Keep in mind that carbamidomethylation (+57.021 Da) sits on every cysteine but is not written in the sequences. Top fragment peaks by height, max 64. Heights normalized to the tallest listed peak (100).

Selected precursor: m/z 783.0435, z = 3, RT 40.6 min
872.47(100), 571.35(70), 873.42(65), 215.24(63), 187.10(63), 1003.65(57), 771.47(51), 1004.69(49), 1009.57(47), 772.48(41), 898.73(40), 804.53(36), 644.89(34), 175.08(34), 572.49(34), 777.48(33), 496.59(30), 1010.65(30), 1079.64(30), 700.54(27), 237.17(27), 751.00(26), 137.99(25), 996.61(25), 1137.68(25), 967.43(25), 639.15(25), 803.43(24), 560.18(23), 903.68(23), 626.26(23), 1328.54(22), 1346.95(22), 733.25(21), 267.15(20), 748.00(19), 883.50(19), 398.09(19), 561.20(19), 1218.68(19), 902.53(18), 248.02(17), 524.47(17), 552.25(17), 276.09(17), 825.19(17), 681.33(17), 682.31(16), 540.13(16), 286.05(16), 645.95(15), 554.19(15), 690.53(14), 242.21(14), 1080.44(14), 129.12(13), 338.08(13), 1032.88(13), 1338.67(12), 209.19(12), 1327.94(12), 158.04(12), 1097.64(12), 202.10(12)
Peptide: DVAEHESDLTIQHTAEPIGER
Confidence: 0.99
Calculated mass: 2346.1088 Da; Precursor mass error: -0.0 ppm; Intensity explained: 49%; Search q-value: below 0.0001; From protein: Protocatechuate 3,4-dioxygenase, beta subunit (pcaH, A0QVK0); Location: 68-88; Organism: Mycolicibacterium smegmatis
Ions assigned:
175.08	y1
187.10	a2
215.24	b2
552.25	b5
571.35	y5
572.49	y5 iso1
626.26	y11(2+)
681.33	b6
700.54	y6
733.25	y13(2+)
771.47	y7
777.48	precursor-H2O(3+)
872.47	y8
873.42	y8 iso1
883.50	b8
898.73	y16(2+)
967.43	y17(2+)
996.61	b9
1009.57	y9
1010.65	y9 iso1
1097.64	b10
1137.68	y10
1338.67	b12

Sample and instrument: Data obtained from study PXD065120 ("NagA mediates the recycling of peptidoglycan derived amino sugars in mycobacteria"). This one is from Mycolicibacterium smegmatis. The peptides result from digestion with trypsin. The measurements were made on Orbitrap Fusion. The fragment scans are low resolution (about ±0.5 m/z).